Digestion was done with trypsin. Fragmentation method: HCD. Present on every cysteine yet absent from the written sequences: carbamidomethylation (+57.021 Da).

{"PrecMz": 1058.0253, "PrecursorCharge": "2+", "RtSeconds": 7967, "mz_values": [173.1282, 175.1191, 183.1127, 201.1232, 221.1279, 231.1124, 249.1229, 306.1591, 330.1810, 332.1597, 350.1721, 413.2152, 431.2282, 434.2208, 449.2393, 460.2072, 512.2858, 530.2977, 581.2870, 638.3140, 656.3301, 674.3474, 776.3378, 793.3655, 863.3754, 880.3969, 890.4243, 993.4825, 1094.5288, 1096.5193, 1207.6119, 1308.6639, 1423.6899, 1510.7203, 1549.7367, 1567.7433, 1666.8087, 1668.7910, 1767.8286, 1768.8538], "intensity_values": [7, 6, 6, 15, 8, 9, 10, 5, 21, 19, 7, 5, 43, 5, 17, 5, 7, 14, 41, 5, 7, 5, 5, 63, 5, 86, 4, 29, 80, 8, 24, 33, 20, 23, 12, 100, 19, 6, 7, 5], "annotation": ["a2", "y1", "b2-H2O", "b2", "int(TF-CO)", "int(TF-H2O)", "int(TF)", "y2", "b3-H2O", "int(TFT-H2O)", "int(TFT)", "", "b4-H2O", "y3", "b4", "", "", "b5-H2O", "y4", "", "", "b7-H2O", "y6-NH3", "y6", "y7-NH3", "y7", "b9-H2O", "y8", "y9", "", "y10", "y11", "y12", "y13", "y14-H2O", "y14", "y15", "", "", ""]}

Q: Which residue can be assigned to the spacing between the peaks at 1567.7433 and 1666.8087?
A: The match is valine (V): gap 99.0654, residue mass 99.0684.

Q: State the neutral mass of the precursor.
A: Multiplying (m/z − 1.00728) by 2 gives a neutral mass of 2114.036 Da.

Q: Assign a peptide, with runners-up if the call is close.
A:
- VTFTVGSDTITLSPDFQMR, probability 99%

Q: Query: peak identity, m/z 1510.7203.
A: Peak m/z 1510.7203 -> y13: the last 13 residues (SDTITLSPDFQMR), charge 1+.

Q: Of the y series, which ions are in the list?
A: y1, y2, y3, y4, y6, y7, y8, y9, y10, y11, y12, y13, y14 and y15.

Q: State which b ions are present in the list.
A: b2 and b4.

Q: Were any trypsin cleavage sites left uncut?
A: The peptide contains none.